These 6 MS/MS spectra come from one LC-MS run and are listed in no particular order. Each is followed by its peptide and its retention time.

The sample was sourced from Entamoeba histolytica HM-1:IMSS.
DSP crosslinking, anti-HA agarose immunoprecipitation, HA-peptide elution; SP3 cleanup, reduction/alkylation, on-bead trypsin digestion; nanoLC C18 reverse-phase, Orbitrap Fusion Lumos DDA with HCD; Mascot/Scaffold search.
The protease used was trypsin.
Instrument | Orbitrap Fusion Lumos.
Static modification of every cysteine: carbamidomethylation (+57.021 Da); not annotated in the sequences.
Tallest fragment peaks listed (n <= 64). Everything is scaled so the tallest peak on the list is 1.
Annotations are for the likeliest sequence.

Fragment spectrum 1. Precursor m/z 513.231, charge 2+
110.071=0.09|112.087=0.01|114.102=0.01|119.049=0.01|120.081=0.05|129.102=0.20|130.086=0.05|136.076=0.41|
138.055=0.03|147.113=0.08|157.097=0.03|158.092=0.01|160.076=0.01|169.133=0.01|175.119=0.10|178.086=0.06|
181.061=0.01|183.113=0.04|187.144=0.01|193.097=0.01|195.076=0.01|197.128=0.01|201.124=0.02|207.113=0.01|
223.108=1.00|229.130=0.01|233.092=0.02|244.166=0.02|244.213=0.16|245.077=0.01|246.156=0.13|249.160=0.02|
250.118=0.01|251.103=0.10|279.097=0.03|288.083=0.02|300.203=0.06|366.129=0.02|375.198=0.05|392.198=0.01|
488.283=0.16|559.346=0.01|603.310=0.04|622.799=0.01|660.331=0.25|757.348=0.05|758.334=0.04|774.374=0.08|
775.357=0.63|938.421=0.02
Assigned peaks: 175.119 [y1+], 246.156 [y2+], 375.198 [y3+], 488.283 [y4+], 603.310 [y5+], 660.331 [y6+], 775.357 [y7+], 938.421 [y8+], 251.103 [b2+], 366.129 [b3+], 158.092 [y1-NH3+], 229.130 [y2-NH3+], 757.348 [y7-H2O+], 758.334 [y7-NH3+], 233.092 [b2-H2O+], 223.108 [a2+], 279.097 [internal YN[Deamidated]], 288.083 [internal N[Deamidated]GD], 112.087 [imm(R-NH3)], 136.076 [imm(Y)]
Best hit: SYN[Deamidated]GDLEAR
Conf.: 0.99
Retention time: 34.7 min

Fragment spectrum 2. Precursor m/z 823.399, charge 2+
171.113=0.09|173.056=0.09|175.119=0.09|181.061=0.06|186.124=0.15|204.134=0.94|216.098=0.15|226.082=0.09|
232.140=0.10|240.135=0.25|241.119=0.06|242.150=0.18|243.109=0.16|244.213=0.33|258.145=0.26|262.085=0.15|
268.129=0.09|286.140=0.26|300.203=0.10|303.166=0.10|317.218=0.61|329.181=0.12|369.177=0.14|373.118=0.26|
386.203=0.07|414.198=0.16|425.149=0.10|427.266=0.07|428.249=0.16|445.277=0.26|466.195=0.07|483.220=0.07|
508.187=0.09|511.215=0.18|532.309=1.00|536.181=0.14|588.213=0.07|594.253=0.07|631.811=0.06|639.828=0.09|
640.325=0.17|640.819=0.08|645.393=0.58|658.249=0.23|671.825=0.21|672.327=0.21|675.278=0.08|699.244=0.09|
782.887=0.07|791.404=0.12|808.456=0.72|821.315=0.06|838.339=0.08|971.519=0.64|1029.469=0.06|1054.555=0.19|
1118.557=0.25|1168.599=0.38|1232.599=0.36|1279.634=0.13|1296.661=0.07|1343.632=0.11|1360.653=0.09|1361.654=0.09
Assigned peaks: 204.134 [y2+], 317.218 [y3+], 445.277 [y4+], 532.309 [y5+], 645.393 [y6+], 808.456 [y7+], 971.519 [y8+], 1118.557 [y9+], 1232.599 [y10+], 1360.653 [y11+], 173.056 [b2+], 286.140 [b3+], 414.198 [b4+], 675.278 [b6+], 838.339 [b7+], 186.124 [y2-H2O+], 427.266 [y4-H2O+], 428.249 [y4-NH3+], 1054.555 [y9-CH4SO+], 1168.599 [y10-CH4SO+], 1296.661 [y11-CH4SO+], 1343.632 [y11-NH3+], 671.825 [y11-H2O++], 268.129 [b3-H2O+], 511.215 [b5-NH3+], 658.249 [b6-NH3+], 821.315 [b7-NH3+], 258.145 [a3+], 386.203 [a4+], 791.404 [prec-CH4SO++], 171.113 [internal GI], 216.098 [internal SQ], 242.150 [internal IQ], 243.109 [internal QN], 262.085 [internal NM[Oxidation]], 329.181 [internal LSQ], 425.149 [internal NM[Oxidation]Y], 588.213 [internal NM[Oxidation]YY], 672.327 [y11-H2O++ isotope], 1361.654 [y11+ isotope]
Best hit: N[Deamidated]GIQNM[Oxidation]YYLSQLGK
Conf.: 0.98
Retention time: 65.9 min

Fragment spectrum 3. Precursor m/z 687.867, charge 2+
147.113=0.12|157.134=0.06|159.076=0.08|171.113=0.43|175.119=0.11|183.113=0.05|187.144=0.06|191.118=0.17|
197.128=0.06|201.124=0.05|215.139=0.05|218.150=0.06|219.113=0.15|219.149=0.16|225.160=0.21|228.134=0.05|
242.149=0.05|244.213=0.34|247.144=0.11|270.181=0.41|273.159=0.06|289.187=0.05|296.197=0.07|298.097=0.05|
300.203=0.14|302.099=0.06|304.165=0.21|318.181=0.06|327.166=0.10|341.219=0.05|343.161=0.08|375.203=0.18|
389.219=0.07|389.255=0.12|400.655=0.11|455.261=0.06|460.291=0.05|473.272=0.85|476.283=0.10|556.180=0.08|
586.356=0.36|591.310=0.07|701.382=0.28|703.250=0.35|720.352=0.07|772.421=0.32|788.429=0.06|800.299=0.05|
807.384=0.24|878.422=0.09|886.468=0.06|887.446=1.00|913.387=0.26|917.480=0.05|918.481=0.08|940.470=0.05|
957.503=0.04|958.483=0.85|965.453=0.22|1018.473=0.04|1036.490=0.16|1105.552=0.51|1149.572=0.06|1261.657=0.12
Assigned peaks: 147.113 [y1+], 218.150 [y2+], 289.187 [y3+], 473.272 [y5+], 586.356 [y6+], 701.382 [y7+], 772.421 [y8+], 887.446 [y9+], 958.483 [y10+], 1105.552 [y11+], 171.113 [b2+], 270.181 [b3+], 201.124 [y2-NH3+], 455.261 [y5-H2O+], 940.470 [y10-H2O+], 159.076 [internal SA], 191.118 [internal FA-CO], 219.113 [internal FA], 219.149 [internal VF-CO], 247.144 [internal VF], 302.099 [internal N[Deamidated]AD], 304.165 [internal GVF], 318.181 [internal VFA], 327.166 [internal PSAA], 375.203 [internal GVFA]
Best hit: IGVFAN[Deamidated]ADLPSAAK
Conf.: 0.99
Retention time: 63.0 min

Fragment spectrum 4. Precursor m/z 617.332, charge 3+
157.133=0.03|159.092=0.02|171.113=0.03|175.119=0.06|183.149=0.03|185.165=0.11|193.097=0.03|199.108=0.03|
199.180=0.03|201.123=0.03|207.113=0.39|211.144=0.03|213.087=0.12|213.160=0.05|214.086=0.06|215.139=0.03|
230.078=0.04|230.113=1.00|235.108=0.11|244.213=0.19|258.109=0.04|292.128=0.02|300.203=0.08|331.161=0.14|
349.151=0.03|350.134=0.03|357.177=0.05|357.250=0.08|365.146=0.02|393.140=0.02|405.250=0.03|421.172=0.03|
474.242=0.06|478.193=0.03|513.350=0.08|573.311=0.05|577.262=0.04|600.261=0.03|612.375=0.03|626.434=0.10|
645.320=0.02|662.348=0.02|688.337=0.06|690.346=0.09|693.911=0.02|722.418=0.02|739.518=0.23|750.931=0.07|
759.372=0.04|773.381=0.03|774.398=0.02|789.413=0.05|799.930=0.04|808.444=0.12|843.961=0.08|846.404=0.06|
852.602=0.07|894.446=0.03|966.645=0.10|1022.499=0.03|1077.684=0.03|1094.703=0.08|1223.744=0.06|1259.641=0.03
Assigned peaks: 357.250 [y3+], 513.350 [y4+], 626.434 [y5+], 739.518 [y6+], 852.602 [y7+], 966.645 [y8+], 1094.703 [y9+], 1223.744 [y10+], 612.375 [y10++], 693.911 [y11++], 722.418 [y12++], 750.931 [y13++], 808.444 [y14++], 843.961 [y15++], 235.108 [b2+], 350.134 [b3+], 1077.684 [y9-NH3+], 799.930 [y14-NH3++], 207.113 [a2+], 230.078 [internal N[Deamidated]GG], 393.140 [internal N[Deamidated]GGY], 421.172 [internal YEQ], 478.193 [internal GYEQ]
Best hit: YAN[Deamidated]GGYEQNILLRPLK
Conf.: 0.99
Retention time: 63.6 min

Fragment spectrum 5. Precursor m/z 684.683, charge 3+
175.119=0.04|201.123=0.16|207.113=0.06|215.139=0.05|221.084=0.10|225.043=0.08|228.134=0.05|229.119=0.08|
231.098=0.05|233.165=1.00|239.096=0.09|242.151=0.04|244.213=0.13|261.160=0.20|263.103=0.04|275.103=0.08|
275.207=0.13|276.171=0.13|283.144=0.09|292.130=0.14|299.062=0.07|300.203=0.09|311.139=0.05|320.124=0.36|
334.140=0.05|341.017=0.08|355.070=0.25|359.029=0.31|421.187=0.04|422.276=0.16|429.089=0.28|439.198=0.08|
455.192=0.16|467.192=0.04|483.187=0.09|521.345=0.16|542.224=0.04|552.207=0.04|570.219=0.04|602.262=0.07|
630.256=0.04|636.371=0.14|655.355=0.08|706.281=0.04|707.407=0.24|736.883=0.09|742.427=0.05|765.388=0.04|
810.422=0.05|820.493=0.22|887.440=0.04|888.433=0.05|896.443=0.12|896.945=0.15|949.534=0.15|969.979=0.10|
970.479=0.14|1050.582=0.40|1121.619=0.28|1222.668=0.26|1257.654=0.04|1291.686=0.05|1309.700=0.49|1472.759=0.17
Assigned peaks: 275.207 [y2+], 422.276 [y3+], 521.345 [y4+], 636.371 [y5+], 707.407 [y6+], 820.493 [y7+], 949.534 [y8+], 1050.582 [y9+], 1121.619 [y10+], 1222.668 [y11+], 1309.700 [y12+], 655.355 [y12++], 1472.759 [y13+], 736.883 [y13++], 810.422 [y14++], 896.443 [y16++], 969.979 [y17++], 261.160 [b2+], 1291.686 [y12-H2O+], 887.440 [y16-H2O++], 233.165 [a2+], 231.098 [internal TE], 263.103 [internal FN[Deamidated]], 276.171 [internal FK], 283.144 [internal FY-CO], 311.139 [internal FY], 320.124 [internal FN[Deamidated]G], 455.192 [internal GFYS], 467.192 [internal FN[Deamidated]GF], 483.187 [internal N[Deamidated]GFY], 896.945 [y16++ isotope], 970.479 [y17++ isotope]
Best hit: IFN[Deamidated]GFYSTATELADVFKK
Conf.: 0.98
Retention time: 86.0 min

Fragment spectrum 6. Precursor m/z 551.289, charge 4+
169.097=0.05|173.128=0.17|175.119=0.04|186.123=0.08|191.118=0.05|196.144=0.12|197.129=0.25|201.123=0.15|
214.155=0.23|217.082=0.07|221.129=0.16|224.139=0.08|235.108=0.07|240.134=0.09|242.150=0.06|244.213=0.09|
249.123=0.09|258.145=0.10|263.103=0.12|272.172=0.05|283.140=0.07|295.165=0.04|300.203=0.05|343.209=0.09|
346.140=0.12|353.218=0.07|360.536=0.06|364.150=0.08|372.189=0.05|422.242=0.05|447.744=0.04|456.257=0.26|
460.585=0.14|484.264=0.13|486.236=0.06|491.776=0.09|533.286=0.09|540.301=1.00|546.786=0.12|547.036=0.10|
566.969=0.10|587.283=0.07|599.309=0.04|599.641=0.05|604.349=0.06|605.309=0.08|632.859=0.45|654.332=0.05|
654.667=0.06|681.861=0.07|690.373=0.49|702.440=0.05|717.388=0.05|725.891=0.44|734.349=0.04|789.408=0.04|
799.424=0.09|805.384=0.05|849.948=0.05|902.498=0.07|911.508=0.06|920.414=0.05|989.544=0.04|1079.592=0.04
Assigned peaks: 175.119 [y1+], 272.172 [y2+], 343.209 [y6++], 911.508 [y8+], 456.257 [y8++], 491.776 [y9++], 1079.592 [y10+], 540.301 [y10++], 360.536 [y10+++], 604.349 [y11++], 632.859 [y12++], 422.242 [y12+++], 690.373 [y13++], 460.585 [y13+++], 725.891 [y14++], 484.264 [y14+++], 799.424 [y15++], 533.286 [y15+++], 849.948 [y16++], 566.969 [y16+++], 605.309 [y17+++], 654.332 [y18+++], 242.150 [b2+], 447.744 [y8-NH3++], 681.861 [y13-NH3++], 224.139 [b2-H2O+], 372.189 [b3-NH3+], 486.236 [b4-H2O+], 587.283 [b5-H2O+], 734.349 [b6-H2O+], 805.384 [b7-H2O+], 920.414 [b8-H2O+], 214.155 [a2+], 546.786 [prec-H2O++++], 547.036 [prec-NH3++++], 169.097 [internal PA], 173.128 [internal SL-CO], 186.123 [internal GK], 201.123 [internal SL], 217.082 [internal DT], 221.129 [internal TF-CO], 235.108 [internal FD-CO], 240.134 [internal SLG-H2O], 249.123 [internal TF], 258.145 [internal SLG], 263.103 [internal FD], 346.140 [internal FDT-H2O], 364.150 [internal FDT], 654.667 [y18+++ isotope]
Best hit: QLFDTFAN[Deamidated]GKPAPESLGRPR
Conf.: 0.99
Retention time: 58.0 min